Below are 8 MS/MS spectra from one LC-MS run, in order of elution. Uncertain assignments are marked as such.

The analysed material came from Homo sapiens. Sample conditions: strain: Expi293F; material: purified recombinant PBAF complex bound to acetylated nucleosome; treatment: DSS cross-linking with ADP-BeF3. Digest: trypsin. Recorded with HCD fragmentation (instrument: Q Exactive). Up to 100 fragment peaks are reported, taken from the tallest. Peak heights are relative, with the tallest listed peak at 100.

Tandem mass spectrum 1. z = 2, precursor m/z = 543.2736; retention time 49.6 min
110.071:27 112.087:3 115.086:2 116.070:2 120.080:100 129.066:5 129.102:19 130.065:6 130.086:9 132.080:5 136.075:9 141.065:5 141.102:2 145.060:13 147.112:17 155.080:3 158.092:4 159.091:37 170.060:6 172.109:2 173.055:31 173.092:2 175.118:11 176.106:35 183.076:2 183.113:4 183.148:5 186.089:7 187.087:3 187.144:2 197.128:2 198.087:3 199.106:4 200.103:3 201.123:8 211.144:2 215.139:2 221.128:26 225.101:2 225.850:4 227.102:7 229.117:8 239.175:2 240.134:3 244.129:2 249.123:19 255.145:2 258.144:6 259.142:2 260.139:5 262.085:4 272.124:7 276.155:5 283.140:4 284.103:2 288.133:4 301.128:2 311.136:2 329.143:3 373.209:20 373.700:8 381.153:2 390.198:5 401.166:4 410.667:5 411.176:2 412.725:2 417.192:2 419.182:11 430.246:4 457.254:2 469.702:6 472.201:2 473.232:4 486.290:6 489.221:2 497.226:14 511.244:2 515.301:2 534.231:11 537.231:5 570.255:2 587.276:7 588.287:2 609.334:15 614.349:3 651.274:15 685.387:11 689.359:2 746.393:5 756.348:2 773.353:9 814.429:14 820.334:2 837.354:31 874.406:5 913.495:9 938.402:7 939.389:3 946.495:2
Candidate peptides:
  [+43.0058]-EVEAQLPEK, high, 90%
Peak annotations:
mz,ion
173.055,b1
373.209,y3
129.102,y1-H2O
147.112,y1
814.429,y7
145.060,a1
685.387,y6
130.086,y1-NH3
913.495,y8
272.124,b2
258.144,y2-H2O
486.290,y4
276.155,y2
401.166,b3
329.143,int EAQ
614.349,y5
311.136,int EAQ-H2O
457.254,y8^2+
472.201,b4
244.129,a2

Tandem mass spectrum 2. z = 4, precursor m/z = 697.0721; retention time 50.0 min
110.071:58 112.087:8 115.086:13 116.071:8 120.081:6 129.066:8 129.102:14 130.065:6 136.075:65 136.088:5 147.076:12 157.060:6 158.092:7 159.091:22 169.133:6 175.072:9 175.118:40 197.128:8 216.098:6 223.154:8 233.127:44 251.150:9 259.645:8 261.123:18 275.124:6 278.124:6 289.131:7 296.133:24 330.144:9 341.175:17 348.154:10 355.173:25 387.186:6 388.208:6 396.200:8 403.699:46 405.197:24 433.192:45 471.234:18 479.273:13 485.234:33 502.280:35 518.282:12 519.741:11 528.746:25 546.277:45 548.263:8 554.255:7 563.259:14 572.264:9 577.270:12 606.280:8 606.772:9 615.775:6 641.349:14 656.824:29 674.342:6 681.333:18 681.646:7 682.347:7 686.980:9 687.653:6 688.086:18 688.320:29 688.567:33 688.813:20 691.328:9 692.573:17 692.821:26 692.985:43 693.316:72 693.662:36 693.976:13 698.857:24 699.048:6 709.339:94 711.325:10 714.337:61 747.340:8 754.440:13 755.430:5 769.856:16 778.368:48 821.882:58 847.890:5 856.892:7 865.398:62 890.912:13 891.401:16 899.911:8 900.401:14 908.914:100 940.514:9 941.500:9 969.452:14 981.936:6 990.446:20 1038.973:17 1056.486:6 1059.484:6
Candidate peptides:
  ASHHIYPYSSSQDD[-18.0106]EEWLRPVMR, low, 45%
  ASHHIYPYSSSQDDEE[-18.0106]WLRPVMR, very low, 20%
  ASHHIYPYSSSQDDE[-18.0106]EWLRPVMR, very low, 20%
The doubt is over which residue is modified.
Peak annotations, assuming the first:
mz,ion
908.914,y15^2+
709.339,b6
693.316,y17^3+ isotope
136.075,imm Y
865.398,y14^2+
714.337,y11^2+
110.071,imm H
821.882,y13^2+
778.368,y12^2+
403.699,b7^2+
546.277,b5
433.192,b4
233.127,int YP-CO
692.985,y17^3+
175.118,y1
502.280,y4
485.234,b8^2+
656.824,y10^2+
692.821,precursor-NH3^4+
355.173,b6^2+
528.746,b9^2+
405.197,a4
296.133,b3
159.091,imm W
990.446,y16^2+
261.123,int YP
1038.973,y17^2+
692.573,precursor-H2O^4+
769.856,y12-NH3^2+
969.452,b8
900.401,y15-NH3^2+
563.259,b10-H2O^2+
641.349,y5-NH3
754.440,y6-NH3
479.273,y7^2+
577.270,y14^3+
518.282,a5
147.076,int SS-CO
519.741,b9-H2O^2+
348.154,int PYS
175.072,int SS
606.772,b11-H2O^2+
572.264,b10^2+
251.150,int HI
691.328,b6-H2O
940.514,y7-NH3
330.144,int PYS-H2O
899.911,y15-H2O^2+
606.280,y15^3+
223.154,int HI-CO
197.128,int PV
548.263,y13^3+
747.340,y18^3+
112.087,imm R-NH3
158.092,y1-NH3
856.892,y14-NH3^2+
289.131,y2-NH3
981.936,y16-NH3^2+
1056.486,b9
275.124,int HH
216.098,int SQ
157.060,int SS-H2O
169.133,int PV-CO
278.124,b3-H2O
615.775,b11^2+
388.208,int HHI

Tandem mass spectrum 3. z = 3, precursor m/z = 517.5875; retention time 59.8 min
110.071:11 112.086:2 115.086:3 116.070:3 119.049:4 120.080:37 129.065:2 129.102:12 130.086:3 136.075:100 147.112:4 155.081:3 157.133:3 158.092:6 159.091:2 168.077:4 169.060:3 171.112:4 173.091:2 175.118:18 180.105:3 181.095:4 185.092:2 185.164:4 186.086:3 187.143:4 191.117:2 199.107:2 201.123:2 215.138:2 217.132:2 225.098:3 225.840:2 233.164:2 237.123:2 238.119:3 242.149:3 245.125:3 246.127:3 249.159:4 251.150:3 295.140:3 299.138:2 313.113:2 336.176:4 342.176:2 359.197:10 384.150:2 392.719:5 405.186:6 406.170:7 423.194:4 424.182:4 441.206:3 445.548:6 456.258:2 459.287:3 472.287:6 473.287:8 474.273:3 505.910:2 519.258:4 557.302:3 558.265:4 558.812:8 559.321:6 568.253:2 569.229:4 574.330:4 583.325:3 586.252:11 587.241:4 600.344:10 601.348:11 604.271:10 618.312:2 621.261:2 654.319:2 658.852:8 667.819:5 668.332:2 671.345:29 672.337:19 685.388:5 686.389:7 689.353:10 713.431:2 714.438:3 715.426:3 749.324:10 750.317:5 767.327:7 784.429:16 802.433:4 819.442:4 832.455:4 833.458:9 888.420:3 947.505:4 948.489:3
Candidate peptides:
  QGGPTYYID[-18.0106]TNALR, high, 90%
Peak annotations:
mz,ion
136.075,imm Y
671.345,y6
175.118,y1
784.429,y7
604.271,b6
749.324,b7-H2O
473.287,y4
767.327,b7
158.092,a2
392.719,y7^2+
181.095,int PT-H2O
424.182,b5-NH3
587.241,b6-NH3
423.194,b5-H2O
336.176,y6^2+
574.330,y5
168.077,b2-H2O
171.112,int PT-CO
557.302,y5-NH3
169.060,b2-NH3
186.086,b2
441.206,b5
225.098,b3-H2O
155.081,int GP
199.107,int PT
654.319,y6-NH3
112.086,imm R-NH3
384.150,int D[-18.0106]TNA
456.258,y4-NH3
313.113,int D[-18.0106]TN

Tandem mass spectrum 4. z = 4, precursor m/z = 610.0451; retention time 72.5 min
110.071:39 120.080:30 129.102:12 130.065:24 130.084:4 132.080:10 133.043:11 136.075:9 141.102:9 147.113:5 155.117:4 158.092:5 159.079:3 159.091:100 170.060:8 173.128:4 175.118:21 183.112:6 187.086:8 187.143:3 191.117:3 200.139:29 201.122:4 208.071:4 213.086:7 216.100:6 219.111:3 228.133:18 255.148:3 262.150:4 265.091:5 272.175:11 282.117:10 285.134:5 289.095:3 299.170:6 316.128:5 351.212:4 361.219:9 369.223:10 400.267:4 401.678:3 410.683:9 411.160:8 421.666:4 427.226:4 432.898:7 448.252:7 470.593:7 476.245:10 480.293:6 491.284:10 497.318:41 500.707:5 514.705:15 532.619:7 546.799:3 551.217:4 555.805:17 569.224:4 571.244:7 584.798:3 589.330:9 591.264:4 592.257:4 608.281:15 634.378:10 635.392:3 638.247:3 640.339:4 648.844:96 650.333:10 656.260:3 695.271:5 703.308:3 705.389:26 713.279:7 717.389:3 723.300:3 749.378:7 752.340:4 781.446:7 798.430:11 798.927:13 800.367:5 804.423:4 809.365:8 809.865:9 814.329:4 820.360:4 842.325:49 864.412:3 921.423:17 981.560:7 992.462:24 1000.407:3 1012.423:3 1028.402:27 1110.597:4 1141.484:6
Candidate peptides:
  [+57.0215]-SHEGTSGEWIWESLFHPPRK, low, 45%
  SH[+57.0215]EGTSGEWIWESLFHPPRK, very low, 30%
The doubt is over which residue is modified.
Peak annotations, assuming the first:
mz,ion
159.091,imm W
648.844,y10^2+
842.325,b8
497.318,y4
110.071,imm H
120.080,imm F
1028.402,b9
705.389,y11^2+
555.805,y9^2+
514.705,b9^2+
798.927,y12^2+ isotope
129.102,y1-H2O
798.430,y12^2+
282.117,b2
634.378,y5
491.284,y8^2+
411.160,b3
981.560,y8
532.619,y12^3+
781.446,y6
470.593,y11^3+
432.898,y10^3+
571.244,b10^2+
713.279,b7
1141.484,b10
183.112,int SL-H2O
480.293,y4-NH3
147.113,y1
316.128,int EW
695.271,b7-H2O
285.134,int FH
569.224,b5
421.666,b8^2+
1110.597,y9
173.128,int SL-CO
551.217,b5-H2O
351.212,int PPR
814.329,a8
400.267,y3
130.084,y1-NH3
201.122,int SL
656.260,b6
546.799,y9-H2O^2+
638.247,b6-H2O
1000.407,a9

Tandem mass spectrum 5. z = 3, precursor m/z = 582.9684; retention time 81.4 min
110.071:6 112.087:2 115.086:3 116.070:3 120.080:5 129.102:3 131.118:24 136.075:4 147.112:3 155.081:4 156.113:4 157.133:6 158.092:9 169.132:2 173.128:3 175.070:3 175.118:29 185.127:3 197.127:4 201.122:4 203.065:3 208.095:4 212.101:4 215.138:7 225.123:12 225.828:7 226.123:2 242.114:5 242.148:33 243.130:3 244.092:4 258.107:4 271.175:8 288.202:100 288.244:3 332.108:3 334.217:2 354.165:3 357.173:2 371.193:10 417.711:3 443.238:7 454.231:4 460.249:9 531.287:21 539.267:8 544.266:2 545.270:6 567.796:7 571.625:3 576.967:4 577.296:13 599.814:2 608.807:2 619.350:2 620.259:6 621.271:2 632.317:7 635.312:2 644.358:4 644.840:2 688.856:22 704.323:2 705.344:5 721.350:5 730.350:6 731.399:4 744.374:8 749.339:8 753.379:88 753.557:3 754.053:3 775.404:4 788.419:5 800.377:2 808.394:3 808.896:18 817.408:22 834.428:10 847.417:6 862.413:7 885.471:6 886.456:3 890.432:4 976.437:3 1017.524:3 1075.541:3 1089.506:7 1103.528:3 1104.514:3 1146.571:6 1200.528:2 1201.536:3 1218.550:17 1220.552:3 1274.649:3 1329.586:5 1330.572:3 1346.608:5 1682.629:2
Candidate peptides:
  IQELENLPGSLAGDLR and a sodium ion in place of a proton (+21.982 Da), position not fixed by the fragments, high, 90%
Peak annotations:
mz,ion
288.202,y2
753.379,y14^2+
242.148,b2
175.118,y1
688.856,y13^2+
817.408,y15^2+
531.287,y5
808.896,y15-NH3^2+
577.296,precursor-NH3^3+
225.123,b2-NH3
834.428,a7
371.193,b3
460.249,y4
158.092,y1-NH3
744.374,y14-H2O^2+
749.339,b6
271.175,y2-NH3
632.317,y12^2+
862.413,b7
443.238,y9^2+
545.270,y15^3+
885.471,y9
157.133,int LA-CO
788.419,y8
242.114,int PGS
576.967,precursor-H2O^3+
258.107,int QE
201.122,int SL
731.399,y7
155.081,int PG
244.092,int AGD
185.127,int LA
173.128,int SL-CO
808.394,y15-H2O^2+
354.165,b3-NH3
1103.528,b10
112.087,imm R-NH3
357.173,int LAGD

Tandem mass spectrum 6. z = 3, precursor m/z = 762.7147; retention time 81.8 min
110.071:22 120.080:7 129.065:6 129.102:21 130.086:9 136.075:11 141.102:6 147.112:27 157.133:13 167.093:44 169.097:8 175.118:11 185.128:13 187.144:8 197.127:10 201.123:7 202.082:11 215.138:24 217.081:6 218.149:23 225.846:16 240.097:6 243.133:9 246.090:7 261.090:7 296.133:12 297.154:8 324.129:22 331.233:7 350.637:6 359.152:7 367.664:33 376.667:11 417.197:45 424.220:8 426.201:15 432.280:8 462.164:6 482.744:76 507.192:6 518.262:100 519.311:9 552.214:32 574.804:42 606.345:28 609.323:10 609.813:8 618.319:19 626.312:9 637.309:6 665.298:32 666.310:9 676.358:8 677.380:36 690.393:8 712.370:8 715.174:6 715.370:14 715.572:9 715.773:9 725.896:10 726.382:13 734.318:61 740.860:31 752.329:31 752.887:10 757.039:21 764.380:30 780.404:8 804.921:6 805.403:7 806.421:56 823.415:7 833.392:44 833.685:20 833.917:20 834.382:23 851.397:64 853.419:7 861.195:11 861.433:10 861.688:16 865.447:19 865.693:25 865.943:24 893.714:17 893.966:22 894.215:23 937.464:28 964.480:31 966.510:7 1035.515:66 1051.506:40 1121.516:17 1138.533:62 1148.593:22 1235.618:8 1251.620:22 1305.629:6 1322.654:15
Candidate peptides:
  H[+57.0215]ENNLSVLAISNMEASSTLAK, low, 50%
  HE[+57.0215]NNLSVLAISNMEASSTLAK, very low, 20%
The doubt is over which residue is modified.
Peak annotations, assuming the first:
mz,ion
518.262,b9^2+
482.744,b8^2+
1035.515,b9
851.397,b7
1138.533,y11
734.318,b6-H2O
806.421,y8
417.197,b7-H2O^2+
833.392,b7-H2O
167.093,a1
574.804,b10^2+
1051.506,y10
677.380,y7
367.664,b6-H2O^2+
665.298,b5
552.214,b4
964.480,b8
752.329,b6
740.860,b13^2+
937.464,y9
606.345,y6
147.112,y1
215.138,int TL
218.149,y2
324.129,b2
110.071,imm H
1251.620,y12
1148.593,b10
129.102,y1-H2O
757.039,precursor-NH3^3+
618.319,b11^2+
1121.516,y11-NH3
426.201,b7^2+
1322.654,y13
157.133,int LA-CO
185.128,int LA
296.133,a2
202.082,int SN
376.667,b6^2+
197.127,int TL-H2O
626.312,y12^2+
130.086,y1-NH3
519.311,y5
432.280,y4
187.144,int TL-CO
201.123,y2-NH3
331.233,y3
261.090,int ME
246.090,int NM
1305.629,y13-NH3
462.164,int SNME

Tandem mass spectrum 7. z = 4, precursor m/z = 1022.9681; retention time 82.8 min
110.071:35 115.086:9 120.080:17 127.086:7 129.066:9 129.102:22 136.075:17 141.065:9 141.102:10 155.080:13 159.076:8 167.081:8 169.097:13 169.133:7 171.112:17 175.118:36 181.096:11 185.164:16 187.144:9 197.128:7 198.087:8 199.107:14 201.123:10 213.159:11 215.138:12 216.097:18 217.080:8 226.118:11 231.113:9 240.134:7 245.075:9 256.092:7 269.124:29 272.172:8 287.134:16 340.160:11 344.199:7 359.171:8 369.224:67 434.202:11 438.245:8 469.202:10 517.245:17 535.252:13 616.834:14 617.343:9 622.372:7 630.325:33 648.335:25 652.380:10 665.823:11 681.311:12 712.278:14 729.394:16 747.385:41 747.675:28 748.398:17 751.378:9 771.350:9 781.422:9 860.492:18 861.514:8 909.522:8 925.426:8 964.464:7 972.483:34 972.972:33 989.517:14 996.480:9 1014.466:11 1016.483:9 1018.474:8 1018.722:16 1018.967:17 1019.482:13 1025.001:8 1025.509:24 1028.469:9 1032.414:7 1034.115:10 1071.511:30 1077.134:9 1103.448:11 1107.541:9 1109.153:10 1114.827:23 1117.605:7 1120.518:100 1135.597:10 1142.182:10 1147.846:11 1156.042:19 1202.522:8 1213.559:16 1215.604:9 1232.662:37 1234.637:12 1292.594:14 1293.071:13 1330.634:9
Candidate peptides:
  ASQFTIVLEDEGSQGTDAPTPGNAENEPPEKETLS[+79.9663]PPR, high, 95%
Peak annotations:
mz,ion
1120.518,y20^2+
369.224,y3
1232.662,y11-H3PO4
175.118,y1
972.483,y18-H3PO4^2+
630.325,b6-H2O
269.124,b3-H2O
648.335,b6
1114.827,y31^3+
1156.042,y21^2+
860.492,b8
216.097,int SQ
120.080,imm F
517.245,b5-H2O
1018.967,precursor-NH3^4+ isotope
171.112,int PT-CO
1213.559,y22^2+
1018.722,precursor-NH3^4+
185.164,int IV-CO
729.394,b7-H2O
287.134,b3
1292.594,y24^2+
199.107,int PT
616.834,y11-H3PO4^2+
989.517,b9
535.252,b5
169.097,int AP
155.080,int PG
215.138,int TI
681.311,y18^3+
213.159,int IV
340.160,int PGNA
434.202,b4
665.823,y11^2+
181.096,int PT-H2O
1147.846,y32^3+
141.102,int AP-CO
652.380,y6-H3PO4
469.202,int PGNAE
1034.115,y29^3+
1135.597,y10-H3PO4
245.075,int ED
141.065,b2-H2O
1077.134,y30^3+
1330.634,y11
187.144,int TI-CO
781.422,y7-H3PO4
159.076,b2
198.087,int SQ-H2O
217.080,int TD
438.245,y4-H3PO4
909.522,y8-H3PO4
272.172,y2
1018.474,precursor-H2O^4+
127.086,int PG-CO
197.128,int TI-H2O

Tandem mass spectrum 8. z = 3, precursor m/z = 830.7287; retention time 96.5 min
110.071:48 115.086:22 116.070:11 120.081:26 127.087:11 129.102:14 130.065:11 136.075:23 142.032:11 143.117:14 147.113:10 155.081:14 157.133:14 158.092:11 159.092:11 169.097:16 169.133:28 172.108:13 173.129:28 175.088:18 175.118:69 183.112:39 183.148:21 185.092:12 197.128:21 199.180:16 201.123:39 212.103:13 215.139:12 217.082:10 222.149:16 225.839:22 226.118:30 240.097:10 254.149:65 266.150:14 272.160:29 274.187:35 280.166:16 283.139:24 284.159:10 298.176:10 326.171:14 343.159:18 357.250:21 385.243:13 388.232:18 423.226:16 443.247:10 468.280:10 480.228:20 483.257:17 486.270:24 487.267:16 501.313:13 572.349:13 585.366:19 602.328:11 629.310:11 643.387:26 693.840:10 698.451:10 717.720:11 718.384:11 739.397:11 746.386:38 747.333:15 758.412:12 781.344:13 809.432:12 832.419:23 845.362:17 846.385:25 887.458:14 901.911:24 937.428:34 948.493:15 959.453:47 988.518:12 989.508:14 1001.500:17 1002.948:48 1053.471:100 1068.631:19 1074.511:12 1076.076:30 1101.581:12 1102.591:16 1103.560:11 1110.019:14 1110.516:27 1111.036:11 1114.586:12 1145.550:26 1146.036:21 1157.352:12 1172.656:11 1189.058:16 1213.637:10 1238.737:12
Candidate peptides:
  LSAITMALQYGSESEEDAALAAAR + a sodium ion in place of a proton (+21.982 Da) (site open), high, 90%
Peak annotations:
mz,ion
1053.471,y20^2+
175.118,y1
254.149,b3-H2O
1002.948,y19^2+
183.112,b2-H2O
201.123,b2
937.428,y18^2+
272.160,b3
173.129,a2
1110.516,y21^2+ isotope
643.387,y7
901.911,y17^2+
136.075,imm Y
357.250,a4
388.232,y4
845.362,y16^2+
1189.058,y23^2+
887.458,y9
1110.019,y21^2+
501.313,y5
385.243,b4
572.349,y6
781.344,y15^2+
758.412,y8
158.092,y1-NH3
468.280,b5-H2O